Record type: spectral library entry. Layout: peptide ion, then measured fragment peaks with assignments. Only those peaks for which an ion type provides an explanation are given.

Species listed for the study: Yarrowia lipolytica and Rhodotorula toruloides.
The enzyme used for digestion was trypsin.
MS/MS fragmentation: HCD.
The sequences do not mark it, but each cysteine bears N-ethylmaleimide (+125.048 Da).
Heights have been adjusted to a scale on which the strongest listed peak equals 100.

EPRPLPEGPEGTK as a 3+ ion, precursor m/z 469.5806
127.086	2	int(GP-CO)
129.102	3	y1-H2O
130.086	2	y1-NH3
147.112	4	y1
155.081	1	int(GP)
199.107	8	a2
227.102	12	b2
248.159	2	y2
266.142	8	y5++
284.124	7	int(PEG)
288.168	2	b5-H2O++
294.652	4	y6++
305.182	8	y3
336.695	4	b6-H2O++
365.193	37	b3-H2O
398.696	11	y8-H2O++
407.701	33	y8++
416.215	3	y4-H2O
434.224	4	y4
462.247	7	b4-H2O
464.299	5	int(PRPL)
513.266	2	y5-H2O
531.277	16	y5
565.346	4	a5
570.290	4	y6-H2O
575.330	100	b5-H2O
588.299	45	y6
593.341	14	b5
639.346	3	y12++
699.330	16	y7-H2O
717.342	27	y7
796.384	3	y8-H2O
801.426	8	b7-H2O
814.393	25	y8
819.439	2	b7
858.451	4	b8-H2O
876.459	2	b8
Estimated confidence: confident